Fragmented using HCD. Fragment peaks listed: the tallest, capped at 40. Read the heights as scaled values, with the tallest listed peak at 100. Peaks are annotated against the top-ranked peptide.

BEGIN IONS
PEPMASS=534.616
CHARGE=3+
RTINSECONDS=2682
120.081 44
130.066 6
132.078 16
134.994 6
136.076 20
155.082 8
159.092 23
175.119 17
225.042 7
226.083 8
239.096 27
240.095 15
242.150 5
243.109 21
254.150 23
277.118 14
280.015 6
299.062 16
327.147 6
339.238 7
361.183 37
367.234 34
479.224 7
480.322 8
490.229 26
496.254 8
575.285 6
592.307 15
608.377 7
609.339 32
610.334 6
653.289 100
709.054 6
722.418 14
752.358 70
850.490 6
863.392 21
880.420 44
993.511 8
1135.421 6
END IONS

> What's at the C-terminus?
R, that is, arginine.

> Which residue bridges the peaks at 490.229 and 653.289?
Here the gap is 163.060, a match for tyrosine (Y) with its residue mass of 163.063.

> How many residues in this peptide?
Number of residues: 14.

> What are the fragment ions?
136.076 Y immonium, 155.082 internal PG, 175.119 y1, 226.083 b2-NH3, 242.150 internal IQ, 243.109 b2, 254.150 internal PGV, 327.147 y5++, 361.183 y3, 367.234 internal PGVL, 479.224 b5-NH3, 480.322 internal PGVLI, 490.229 y4, 496.254 b5, 592.307 b6-NH3, 608.377 internal PGVLIQ, 609.339 b6, 653.289 y5, 722.418 b7, 752.358 y6, 850.490 b8, 863.392 y7-NH3, 880.420 y7, 993.511 y8

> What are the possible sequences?
NQPGVLIQVYEGER
Confidence: 99%

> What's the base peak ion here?
The annotation at m/z 653.289 is y5, which stands for the last 5 residues (YEGER), charge 1+.

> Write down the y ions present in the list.
y1, y3, y4, y5, y6, y7 and y8.

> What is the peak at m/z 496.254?
Assignment for m/z 496.254: b5, i.e. the first 5 residues (NQPGV), charge 1+.

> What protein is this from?
Heat shock 70 kDa protein 1-like (HSPA1L, P34931), residues 436 to 449 (shared; other genes: 3).